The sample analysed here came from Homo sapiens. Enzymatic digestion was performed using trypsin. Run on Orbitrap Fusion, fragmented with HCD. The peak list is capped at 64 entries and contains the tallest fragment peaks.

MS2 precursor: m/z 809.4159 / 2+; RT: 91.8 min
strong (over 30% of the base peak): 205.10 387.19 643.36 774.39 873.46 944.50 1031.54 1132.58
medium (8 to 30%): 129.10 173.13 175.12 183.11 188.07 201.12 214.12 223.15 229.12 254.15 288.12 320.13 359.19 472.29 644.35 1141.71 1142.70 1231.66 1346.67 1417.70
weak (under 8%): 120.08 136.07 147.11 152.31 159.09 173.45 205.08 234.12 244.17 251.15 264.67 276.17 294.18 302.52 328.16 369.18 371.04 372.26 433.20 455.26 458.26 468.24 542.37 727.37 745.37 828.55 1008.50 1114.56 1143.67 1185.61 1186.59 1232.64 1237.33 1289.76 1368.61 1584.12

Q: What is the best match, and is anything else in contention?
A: VTADVTSAVMGNPVTR (high)

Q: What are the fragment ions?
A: 175.12 -> y1, 276.17 -> y2, 472.29 -> y4, 643.36 -> y6, 774.39 -> y7, 873.46 -> y8, 944.50 -> y9, 1031.54 -> y10, 1132.58 -> y11, 1231.66 -> y12, 1346.67 -> y13, 1417.70 -> y14, 201.12 -> b2, 387.19 -> b4, 745.37 -> b8, 455.26 -> y4-NH3, 1114.56 -> y11-H2O, 183.11 -> b2-H2O, 254.15 -> b3-H2O, 369.18 -> b4-H2O, 468.24 -> b5-H2O, 727.37 -> b8-H2O, 173.13 -> a2, 244.17 -> a3, 359.19 -> a4, 288.12 -> int. TAD

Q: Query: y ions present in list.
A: y1, y2, y4, y6, y7, y8, y9, y10, y11, y12, y13 and y14.